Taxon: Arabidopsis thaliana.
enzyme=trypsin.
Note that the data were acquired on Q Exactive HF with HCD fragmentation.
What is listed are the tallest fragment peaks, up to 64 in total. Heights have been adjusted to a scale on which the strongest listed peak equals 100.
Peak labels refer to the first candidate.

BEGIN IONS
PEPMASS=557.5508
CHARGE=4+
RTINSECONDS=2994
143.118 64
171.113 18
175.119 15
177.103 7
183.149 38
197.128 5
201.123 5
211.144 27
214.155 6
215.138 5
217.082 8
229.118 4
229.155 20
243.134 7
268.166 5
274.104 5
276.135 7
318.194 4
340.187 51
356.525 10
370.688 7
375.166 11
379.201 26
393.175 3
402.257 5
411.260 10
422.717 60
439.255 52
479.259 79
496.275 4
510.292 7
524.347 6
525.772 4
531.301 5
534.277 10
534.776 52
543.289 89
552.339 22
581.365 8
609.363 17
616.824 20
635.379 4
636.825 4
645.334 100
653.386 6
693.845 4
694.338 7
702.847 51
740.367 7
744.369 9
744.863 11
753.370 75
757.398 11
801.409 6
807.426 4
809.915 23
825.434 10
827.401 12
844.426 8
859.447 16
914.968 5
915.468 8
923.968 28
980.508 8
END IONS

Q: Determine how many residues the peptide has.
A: Residue count: 20.

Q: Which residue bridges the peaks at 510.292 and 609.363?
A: A residue mass of 99.068, that of valine (V), matches the observed gap of 99.071.

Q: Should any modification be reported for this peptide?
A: Yes, namely deamidation on N9.

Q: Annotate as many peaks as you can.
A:
175.119	y1 +R
402.257	y3 +AR
531.301	y4 +E
757.398	y6 +PE
379.201	y6²⁺
844.426	y7 +S
422.717	y7²⁺
479.259	y8²⁺ +I
543.289	y9²⁺ +Q
616.824	y10²⁺ +F
645.334	y11²⁺ +G
702.847	y12²⁺ +N[+0.9840]
753.370	y13²⁺ +T
809.915	y14²⁺ +I
859.447	y15²⁺ +V
923.968	y16²⁺ +E
980.508	y17²⁺ +L
171.113	b2 +GL
268.166	b3 +P
510.292	b5 +LE
609.363	b6 +V
740.367	y6-NH3
370.688	y6-NH3²⁺
827.401	y7-NH3
534.776	y9-NH3²⁺
636.825	y11-NH3²⁺
693.845	y12-H2O²⁺
694.338	y12-NH3²⁺
744.369	y13-H2O²⁺
744.863	y13-NH3²⁺
914.968	y16-H2O²⁺
143.118	a2
581.365	a6
183.149	internal LP-CO
197.128	internal IT-H2O
201.123	internal IS
211.144	internal LP
215.138	internal IT
217.082	internal TN[+0.9840]
229.118	internal EV
243.134	internal LE
274.104	internal TN[+0.9840]G
276.135	internal FQ
340.187	internal PLE
439.255	internal PLEV
552.339	internal PLEVI
653.386	internal PLEVIT
915.468	y16-H2O²⁺ iso1

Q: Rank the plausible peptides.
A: GLPLEVITN[+0.9840]GFQISPEEARR
Conf.: firm
Not ruled out: none found

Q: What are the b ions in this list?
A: b2, b3, b5 and b6.

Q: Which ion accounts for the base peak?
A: Assignment for m/z 645.334: y11²⁺, i.e. the last 11 residues (GFQISPEEARR), charge 2+.

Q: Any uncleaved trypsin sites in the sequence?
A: Uncut after R19; total 1.